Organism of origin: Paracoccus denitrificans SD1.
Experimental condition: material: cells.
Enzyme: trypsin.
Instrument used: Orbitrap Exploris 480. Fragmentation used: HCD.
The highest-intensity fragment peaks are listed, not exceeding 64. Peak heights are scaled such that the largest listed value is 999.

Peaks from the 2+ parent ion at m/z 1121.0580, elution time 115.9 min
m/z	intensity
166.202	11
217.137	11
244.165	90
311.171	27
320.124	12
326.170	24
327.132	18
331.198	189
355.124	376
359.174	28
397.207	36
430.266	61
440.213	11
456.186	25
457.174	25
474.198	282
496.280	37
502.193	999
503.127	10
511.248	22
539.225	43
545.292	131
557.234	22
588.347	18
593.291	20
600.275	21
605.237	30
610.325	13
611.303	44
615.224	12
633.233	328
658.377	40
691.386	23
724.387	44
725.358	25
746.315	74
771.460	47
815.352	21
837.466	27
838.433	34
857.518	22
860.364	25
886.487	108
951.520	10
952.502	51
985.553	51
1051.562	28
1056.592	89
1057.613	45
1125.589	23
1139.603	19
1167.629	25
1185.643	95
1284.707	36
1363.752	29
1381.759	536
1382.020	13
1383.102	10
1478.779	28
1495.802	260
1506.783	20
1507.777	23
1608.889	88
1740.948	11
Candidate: (-17.03)-QAGDFMLNPVEAVDLIDVSPK 0.99
PTMs: cyclisation to pyroglutamate on the N-terminus | Chemical formula: C100H157N23O33S | Monoisotopic mass: 2240.1035 Da | Explained intensity: 87% | Backbone bonds with an ion: 16 of 20 | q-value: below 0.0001 | From protein: DNA-directed RNA polymerase subunit beta (rpoB, A1B015) | Organism: Paracoccus denitrificans
Marked peaks:
- 502.19: b5
- 1381.76: y13
- 355.12: b4
- 633.23: b6
- 474.20: a5
- 1495.80: y14
- 331.20: y3
- 545.29: y5
- 886.49: y8
- 1185.64: y11
- 244.17: y2
- 1056.59: y10
- 1608.89: y15
- 746.32: b7
- 430.27: y4
- 985.55: y9
- 771.46: y7
- 611.30: int. PVEAVD
- 658.38: y6
- 496.28: int. PVEAV
- 397.21: int. PVEA
- 1284.71: y12
- 605.24: a6
- 1363.75: y13-H2O
- 359.17: int. MLN
- 1478.78: y14-NH3
- 311.17: int. NPV
- 1167.63: y11-H2O
- 860.36: b8
- 326.17: int. PVE
- 691.39: y13²⁺
- 327.13: a4
- 615.22: b6-H2O
- 320.12: int. GDF
- 440.21: int. NPVE